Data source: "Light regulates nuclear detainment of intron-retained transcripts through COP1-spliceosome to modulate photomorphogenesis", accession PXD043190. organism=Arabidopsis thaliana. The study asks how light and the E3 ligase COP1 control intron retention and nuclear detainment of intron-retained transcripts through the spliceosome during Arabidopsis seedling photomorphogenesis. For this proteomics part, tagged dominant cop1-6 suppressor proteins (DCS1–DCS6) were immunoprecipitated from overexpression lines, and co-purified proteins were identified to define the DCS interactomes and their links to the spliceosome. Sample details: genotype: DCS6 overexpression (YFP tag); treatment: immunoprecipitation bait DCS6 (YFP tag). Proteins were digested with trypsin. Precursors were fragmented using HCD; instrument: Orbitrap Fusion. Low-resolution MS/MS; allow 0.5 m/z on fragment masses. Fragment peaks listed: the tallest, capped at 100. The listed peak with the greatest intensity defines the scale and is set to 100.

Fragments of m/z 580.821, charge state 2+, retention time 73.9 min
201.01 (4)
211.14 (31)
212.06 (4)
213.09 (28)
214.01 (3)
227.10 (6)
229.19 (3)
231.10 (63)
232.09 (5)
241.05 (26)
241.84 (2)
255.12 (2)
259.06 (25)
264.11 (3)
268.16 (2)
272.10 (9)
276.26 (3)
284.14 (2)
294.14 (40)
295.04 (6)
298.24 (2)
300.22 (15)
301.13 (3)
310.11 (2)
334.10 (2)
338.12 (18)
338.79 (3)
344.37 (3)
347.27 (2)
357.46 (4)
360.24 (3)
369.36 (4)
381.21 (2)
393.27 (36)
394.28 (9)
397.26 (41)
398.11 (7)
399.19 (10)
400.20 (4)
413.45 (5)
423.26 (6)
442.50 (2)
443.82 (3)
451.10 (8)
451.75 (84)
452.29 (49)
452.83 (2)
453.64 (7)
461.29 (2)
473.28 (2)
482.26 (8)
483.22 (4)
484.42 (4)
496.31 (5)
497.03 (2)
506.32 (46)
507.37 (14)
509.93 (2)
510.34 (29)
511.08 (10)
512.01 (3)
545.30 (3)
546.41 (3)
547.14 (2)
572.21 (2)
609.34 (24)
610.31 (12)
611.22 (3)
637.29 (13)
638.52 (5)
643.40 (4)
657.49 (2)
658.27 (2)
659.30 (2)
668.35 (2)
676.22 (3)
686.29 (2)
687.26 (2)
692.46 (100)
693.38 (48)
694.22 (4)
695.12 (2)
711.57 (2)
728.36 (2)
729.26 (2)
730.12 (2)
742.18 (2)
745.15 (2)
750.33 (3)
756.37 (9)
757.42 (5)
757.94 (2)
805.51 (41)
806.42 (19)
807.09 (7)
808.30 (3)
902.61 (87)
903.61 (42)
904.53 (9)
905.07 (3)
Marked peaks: a2 = 231.10 | b2-H2O = 241.05 | b2 = 259.06 | y2 = 294.14 | b3-H2O = 338.12 | y3 = 393.27 | y3 13C = 394.28 | y7^2 = 451.75 | y4 = 506.32 | y4 13C = 507.37 | b5-H2O = 637.29 | y5 = 692.46 | y5 13C = 693.38 | y6 = 805.51 | y6 13C = 806.42 | y7 = 902.61 | y7 13C = 903.61
Candidates, best first:
- EEPLWIVFK: very high
PTMs: none
Formula: C58H85N11O14
Matched intensity: 58%
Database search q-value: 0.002
Peptide ends: one end was not made by the enzyme
Order not fixed by the main ion series: F8-K9